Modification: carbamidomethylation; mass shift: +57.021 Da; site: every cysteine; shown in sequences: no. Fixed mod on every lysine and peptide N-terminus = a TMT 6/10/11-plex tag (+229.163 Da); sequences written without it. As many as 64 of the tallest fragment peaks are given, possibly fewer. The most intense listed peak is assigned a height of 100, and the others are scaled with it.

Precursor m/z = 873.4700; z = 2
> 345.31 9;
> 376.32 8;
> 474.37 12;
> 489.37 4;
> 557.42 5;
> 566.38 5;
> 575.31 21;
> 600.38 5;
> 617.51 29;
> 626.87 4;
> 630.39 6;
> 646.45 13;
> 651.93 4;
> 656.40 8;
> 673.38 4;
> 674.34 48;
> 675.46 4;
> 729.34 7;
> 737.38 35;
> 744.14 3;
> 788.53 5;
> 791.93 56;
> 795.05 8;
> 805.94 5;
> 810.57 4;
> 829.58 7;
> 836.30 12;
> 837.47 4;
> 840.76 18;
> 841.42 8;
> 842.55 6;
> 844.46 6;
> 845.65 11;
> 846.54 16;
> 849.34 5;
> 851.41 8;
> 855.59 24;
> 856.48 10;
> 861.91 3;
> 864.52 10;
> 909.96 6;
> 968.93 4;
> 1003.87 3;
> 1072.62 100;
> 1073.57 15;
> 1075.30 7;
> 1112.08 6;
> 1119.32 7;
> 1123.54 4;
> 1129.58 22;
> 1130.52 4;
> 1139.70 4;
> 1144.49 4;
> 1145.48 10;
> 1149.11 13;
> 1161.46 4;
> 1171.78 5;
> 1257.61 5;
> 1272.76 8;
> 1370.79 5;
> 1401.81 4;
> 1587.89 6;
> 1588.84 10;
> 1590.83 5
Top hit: DETVPENDQIK, 99%
Formula: C69[13C]8H126N16[15N]2O27
Precursor error: +0.3 ppm
Matched intensity: 51%
Cleavages seen: 8 of 10
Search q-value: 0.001
Neutral mass: 1744.925 Da
Order not fixed by the main ion series: P5-E6, N7-D8
Peak labels: {"y7": 1072.62, "b4": 674.34, "y3": 617.51, "b8": 1129.58, "b3": 575.31, "y5": 846.54, "y7 M+1": 1073.57, "a4": 646.45, "b2": 474.37, "precursor-H2O²⁺": 864.52, "b1": 345.31, "b4-H2O": 656.40, "y9": 1272.76, "y1": 376.32, "y5-NH3": 829.58, "b9": 1257.61, "y8": 1171.78, "b3-H2O": 557.42, "y3-NH3": 600.38, "b10": 1370.79, "b8 M+1": 1130.52, "y2": 489.37, "y10": 1401.81, "b4 M+1": 675.46}

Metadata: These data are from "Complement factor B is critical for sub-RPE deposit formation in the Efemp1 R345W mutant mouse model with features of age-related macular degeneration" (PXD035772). Sample origin: Mus musculus. Protease: trypsin. Mass spectrometer Orbitrap Fusion Lumos, fragmentation CID. Expect fragment mass errors of up to 0.5 m/z.